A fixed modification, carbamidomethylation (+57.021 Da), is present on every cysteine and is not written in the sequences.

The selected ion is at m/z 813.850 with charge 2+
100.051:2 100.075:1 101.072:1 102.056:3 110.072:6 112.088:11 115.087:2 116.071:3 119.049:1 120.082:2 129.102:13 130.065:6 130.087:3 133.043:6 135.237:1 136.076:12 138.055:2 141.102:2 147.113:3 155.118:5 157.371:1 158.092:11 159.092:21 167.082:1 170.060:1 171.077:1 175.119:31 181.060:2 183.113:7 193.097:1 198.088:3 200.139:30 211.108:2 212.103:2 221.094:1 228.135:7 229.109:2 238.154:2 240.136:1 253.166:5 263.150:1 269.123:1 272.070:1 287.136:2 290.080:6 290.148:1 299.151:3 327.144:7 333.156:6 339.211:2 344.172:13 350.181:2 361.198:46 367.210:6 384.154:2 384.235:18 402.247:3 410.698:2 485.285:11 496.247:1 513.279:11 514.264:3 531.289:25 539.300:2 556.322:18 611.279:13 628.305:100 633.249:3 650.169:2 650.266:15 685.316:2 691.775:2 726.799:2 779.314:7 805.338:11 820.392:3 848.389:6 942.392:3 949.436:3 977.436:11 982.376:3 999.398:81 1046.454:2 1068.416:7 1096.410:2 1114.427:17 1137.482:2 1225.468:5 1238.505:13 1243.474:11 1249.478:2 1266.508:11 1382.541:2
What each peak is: [(102.056, "imm E"), (112.088, "imm R-NH3"), (133.043, "imm C(cam)"), (136.076, "imm Y"), (158.092, "y1-NH3"), (159.092, "imm W"), (175.119, "y1"), (193.097, "internal-GY-CO"), (200.139, "a2"), (211.108, "b2-NH3"), (221.094, "internal-GY"), (228.135, "b2"), (272.070, "internal-EC-H2O"), (290.080, "internal-EC"), (344.172, "y2-NH3"), (361.198, "y2"), (367.210, "b3-NH3"), (384.235, "b3"), (485.285, "a4"), (496.247, "b4-NH3"), (513.279, "b4"), (514.264, "internal-LREN[+0.9840]"), (611.279, "b5-NH3"), (628.305, "b5"), (633.249, "y4-NH3"), (650.266, "y4"), (691.775, "y10-NH3²⁺"), (726.799, "b11²⁺"), (779.314, "y5"), (805.338, "precursor-NH3²⁺"), (820.392, "a7"), (848.389, "b7"), (949.436, "a8"), (977.436, "b8"), (982.376, "y7-NH3"), (999.398, "y7"), (1096.410, "y8-H2O"), (1114.427, "y8"), (1225.468, "y9-H2O"), (1238.505, "a10"), (1243.474, "y9"), (1249.478, "b10-NH3"), (1266.508, "b10"), (1382.541, "y10-NH3")]
Candidates, best first:
1. NLREN[+0.9840]GYECEWR [99%]
Theoretical neutral mass: 1625.6893 Da | Cleavages seen: 8 of 11 | Source protein: von Willebrand factor (VWF, P04275) | Observed mass: 1625.685 Da

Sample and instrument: Sample source (organism): Homo sapiens. Recorded for this sample: strain: HUVEC (primary human umbilical vein endothelial cells); material: cell culture supernatant (secretome); treatment: interleukin-1 beta; method: shotgun LC-MS/MS, Q Exactive. Peptides were generated by digestion with trypsin. The data were collected using HCD fragmentation.